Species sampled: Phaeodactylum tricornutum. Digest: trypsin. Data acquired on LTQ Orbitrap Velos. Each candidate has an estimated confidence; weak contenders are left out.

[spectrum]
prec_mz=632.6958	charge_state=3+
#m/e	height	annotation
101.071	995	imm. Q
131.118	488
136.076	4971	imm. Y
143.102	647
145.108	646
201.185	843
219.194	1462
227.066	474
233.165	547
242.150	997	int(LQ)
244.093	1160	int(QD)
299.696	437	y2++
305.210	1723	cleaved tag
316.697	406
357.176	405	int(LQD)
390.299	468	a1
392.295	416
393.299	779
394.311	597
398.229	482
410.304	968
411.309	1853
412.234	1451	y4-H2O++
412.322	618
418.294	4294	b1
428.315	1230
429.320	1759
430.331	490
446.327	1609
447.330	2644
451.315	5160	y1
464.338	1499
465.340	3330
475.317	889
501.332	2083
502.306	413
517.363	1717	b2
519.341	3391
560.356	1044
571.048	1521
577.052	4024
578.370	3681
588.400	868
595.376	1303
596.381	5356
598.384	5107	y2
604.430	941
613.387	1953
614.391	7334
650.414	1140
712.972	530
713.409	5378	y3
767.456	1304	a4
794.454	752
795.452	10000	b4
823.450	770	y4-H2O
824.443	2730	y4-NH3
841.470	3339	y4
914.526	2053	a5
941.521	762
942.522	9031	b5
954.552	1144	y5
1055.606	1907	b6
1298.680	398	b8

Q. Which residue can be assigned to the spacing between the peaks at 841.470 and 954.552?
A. A difference of 113.082 is observed; it matches leucine or isoleucine (L/I), residue mass 113.084.

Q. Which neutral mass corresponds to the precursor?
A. Using (m/z − 1.00728) × 3, the mass is 1895.066 Da.

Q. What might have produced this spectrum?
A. (itraq8)-LVDYFLQDFK(itraq8) (confidence 99%)

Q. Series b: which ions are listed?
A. b1, b2, b4, b5, b6 and b8.

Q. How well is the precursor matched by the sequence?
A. Taking 632.6957 as the calculated m/z, the error equals +0.1 ppm.

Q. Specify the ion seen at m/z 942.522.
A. The m/z 942.522 peak is b5, meaning the first 5 residues (LVDYF), charge 1+.

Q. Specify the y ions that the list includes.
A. y1, y2, y3, y4 and y5.